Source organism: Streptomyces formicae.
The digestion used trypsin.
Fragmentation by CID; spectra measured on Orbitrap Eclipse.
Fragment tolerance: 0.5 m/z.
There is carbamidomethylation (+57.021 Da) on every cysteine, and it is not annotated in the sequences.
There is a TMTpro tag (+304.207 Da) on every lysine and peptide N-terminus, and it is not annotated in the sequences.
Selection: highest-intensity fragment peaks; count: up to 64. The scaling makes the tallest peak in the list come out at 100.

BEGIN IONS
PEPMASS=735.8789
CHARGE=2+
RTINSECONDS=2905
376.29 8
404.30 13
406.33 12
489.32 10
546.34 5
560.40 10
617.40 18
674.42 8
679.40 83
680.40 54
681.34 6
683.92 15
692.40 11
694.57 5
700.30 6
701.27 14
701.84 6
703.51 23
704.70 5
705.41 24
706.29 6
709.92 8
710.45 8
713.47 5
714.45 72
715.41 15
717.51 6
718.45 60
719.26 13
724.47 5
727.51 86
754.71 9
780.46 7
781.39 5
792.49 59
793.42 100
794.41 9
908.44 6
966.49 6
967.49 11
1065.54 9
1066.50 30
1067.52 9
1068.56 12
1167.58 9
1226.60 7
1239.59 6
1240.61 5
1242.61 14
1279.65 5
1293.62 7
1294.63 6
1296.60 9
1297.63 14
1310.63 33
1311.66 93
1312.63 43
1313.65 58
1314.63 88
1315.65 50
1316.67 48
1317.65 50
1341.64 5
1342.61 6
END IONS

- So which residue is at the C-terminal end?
  R = arginine.

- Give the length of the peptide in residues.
  It has 11 residues.

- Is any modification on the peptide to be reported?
  Nope.

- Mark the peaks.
  404.30 → y4
792.49 → y7
1065.54 → y10
406.33 → b1
679.40 → b4
780.46 → b5
966.49 → b6
1296.60 → b10
674.42 → y6-17
546.34 → b3-18

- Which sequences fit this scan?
    TGTDTWTGTAR: 99%

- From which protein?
  Secreted protein (KY5_0109c, A0A291Q0V4), residues 149 to 159.

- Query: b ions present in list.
  b1, b4, b5, b6 and b10.

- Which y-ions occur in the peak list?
  y4, y7 and y10.